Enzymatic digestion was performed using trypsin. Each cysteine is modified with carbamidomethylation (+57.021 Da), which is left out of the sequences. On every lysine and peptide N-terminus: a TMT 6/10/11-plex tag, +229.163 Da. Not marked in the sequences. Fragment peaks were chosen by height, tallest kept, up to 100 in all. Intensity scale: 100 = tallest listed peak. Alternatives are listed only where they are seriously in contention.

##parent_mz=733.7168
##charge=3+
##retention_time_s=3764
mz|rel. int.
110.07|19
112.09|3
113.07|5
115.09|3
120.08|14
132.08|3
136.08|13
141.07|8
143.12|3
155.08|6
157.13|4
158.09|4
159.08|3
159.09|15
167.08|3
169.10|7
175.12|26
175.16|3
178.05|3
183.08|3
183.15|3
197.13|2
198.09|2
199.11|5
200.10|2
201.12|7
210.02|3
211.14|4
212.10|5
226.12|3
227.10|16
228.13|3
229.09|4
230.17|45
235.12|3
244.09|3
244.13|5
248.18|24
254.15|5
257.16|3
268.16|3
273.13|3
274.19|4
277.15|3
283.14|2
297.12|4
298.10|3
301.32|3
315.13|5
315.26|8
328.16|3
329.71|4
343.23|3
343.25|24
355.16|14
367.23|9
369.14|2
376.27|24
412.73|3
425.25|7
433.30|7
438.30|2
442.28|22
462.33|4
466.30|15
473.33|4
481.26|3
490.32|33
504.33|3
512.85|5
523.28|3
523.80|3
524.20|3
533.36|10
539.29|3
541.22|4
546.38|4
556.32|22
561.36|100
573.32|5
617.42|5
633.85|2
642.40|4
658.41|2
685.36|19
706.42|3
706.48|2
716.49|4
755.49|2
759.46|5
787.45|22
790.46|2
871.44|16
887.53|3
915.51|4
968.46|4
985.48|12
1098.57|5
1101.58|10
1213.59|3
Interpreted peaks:
112.09 → imm. R-NH3
120.08 → imm. F
158.09 → y1-NH3
159.09 → imm. W
169.10 → internal AP
175.12 → y1
199.11 → internal PE-CO
200.10 → internal QA
212.10 → internal NP
227.10 → internal PE
228.13 → internal LN
230.17 → whole tag
244.09 → internal EN
257.16 → y2-NH3
268.16 → internal PAV
274.19 → y2
283.14 → internal NPA
315.13 → internal QAD
315.26 → a1
343.25 → b1
355.16 → internal PEQ
425.25 → y4-NH3
442.28 → y4
462.33 → a2
490.32 → b2
533.36 → a3
539.29 → y5-NH3
541.22 → internal PEQAD
556.32 → y5
561.36 → b3
658.41 → b4
685.36 → y6
759.46 → a5
787.45 → b5
871.44 → y7
915.51 → b6
968.46 → y8-NH3
985.48 → y8
1098.57 → y9
1101.58 → b8
1213.59 → y10
Peptide call: LFAPEQADLNWENPAVR
ID confidence: 99%
Close rivals: none in contention
Mods: only the fixed ones | Error: -1.7 ppm | Explained intensity: 64% | Cleavages seen: 15 of 16 | Cleavage: one end was not made by the enzyme